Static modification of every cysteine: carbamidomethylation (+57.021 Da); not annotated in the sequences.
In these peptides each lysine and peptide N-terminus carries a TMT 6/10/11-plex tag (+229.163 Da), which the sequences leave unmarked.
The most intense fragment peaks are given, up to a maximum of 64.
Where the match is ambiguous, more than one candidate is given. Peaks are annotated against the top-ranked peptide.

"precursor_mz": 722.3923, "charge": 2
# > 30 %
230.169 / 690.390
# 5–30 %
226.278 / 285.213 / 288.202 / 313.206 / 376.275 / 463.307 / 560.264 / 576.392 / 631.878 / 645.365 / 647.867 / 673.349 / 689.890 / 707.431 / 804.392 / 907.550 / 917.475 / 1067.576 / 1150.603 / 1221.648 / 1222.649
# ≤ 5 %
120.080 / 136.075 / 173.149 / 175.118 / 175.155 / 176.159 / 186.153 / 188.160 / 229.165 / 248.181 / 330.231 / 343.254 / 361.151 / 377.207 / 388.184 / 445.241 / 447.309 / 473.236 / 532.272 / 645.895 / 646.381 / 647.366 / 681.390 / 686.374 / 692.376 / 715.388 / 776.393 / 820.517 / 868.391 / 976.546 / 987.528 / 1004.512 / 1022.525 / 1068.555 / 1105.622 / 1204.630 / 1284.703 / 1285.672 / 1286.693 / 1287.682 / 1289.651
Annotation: intact tag = 230.17, y1 = 376.28, b1 = 377.21, y2 = 463.31, b2-CH4SO = 473.24, y3 = 576.39, b4-CH4SO = 673.35, prec-CH4SO 2+ = 690.39, y4 = 707.43, b5-CH4SO = 804.39, y5 = 820.52, b5 = 868.39, y6 = 907.55, b6-CH4SO = 917.48, b7-CH4SO = 1004.51, y7 = 1067.58
Match: M[+15.9949]CSLMLSK (confidence 0.90)
Modified residues: oxidation on M1; Formula: C55[13C]8H112N12[15N]2O17S3; Calculated mass: 1442.7701 Da; Matched intensity: 55%; Bond coverage: 7 of 7; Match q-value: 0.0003; Source protein: Eukaryotic translation initiation factor 4 gamma 2 (EIF4G2, P78344); Protein's organism: Homo sapiens; Measured neutral mass: 1442.770 Da

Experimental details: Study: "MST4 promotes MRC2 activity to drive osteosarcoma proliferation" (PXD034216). The biological material was derived from Homo sapiens. Conditions of this sample: strain: SaOS-2; material: osteosarcoma cells; tmt mix: MST4 overexpression and empty vector control, three replicates each. The digest was prepared with trypsin. Recorded with HCD fragmentation (instrument: Orbitrap Fusion).